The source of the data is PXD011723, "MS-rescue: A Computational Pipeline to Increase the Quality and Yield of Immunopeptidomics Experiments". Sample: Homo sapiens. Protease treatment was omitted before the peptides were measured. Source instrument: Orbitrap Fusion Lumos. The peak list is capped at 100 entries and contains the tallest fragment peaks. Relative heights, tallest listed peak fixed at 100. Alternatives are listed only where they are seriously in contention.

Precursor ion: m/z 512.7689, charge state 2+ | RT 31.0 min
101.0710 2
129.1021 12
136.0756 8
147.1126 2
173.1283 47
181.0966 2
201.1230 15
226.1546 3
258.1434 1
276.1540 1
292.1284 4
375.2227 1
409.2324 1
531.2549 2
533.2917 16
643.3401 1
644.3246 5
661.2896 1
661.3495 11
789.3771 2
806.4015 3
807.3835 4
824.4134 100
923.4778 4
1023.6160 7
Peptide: TVYQGTVEK
Assignment confidence: confident, 99%
PTMs: none | Chemical formula: C45H73N11O16 | Monoisotopic mass: 1023.5237 Da | Bond coverage: 7 of 8 | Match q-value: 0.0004 | Neutral mass: 1023.523 Da | Order not shown by the fragments: G5-T6
Annotated peaks: {"101.0710": "immonium Q", "129.1021": "y1-H2O", "136.0756": "immonium Y", "147.1126": "y1", "173.1283": "a2", "201.1230": "b2", "258.1434": "y2-H2O", "276.1540": "y2", "292.1284": "internal YQ", "375.2227": "y3", "531.2549": "b5-H2O", "533.2917": "y5", "643.3401": "y6-H2O", "644.3246": "y6-NH3", "661.3495": "y6", "806.4015": "y7-H2O", "807.3835": "y7-NH3", "824.4134": "y7", "923.4778": "y8"}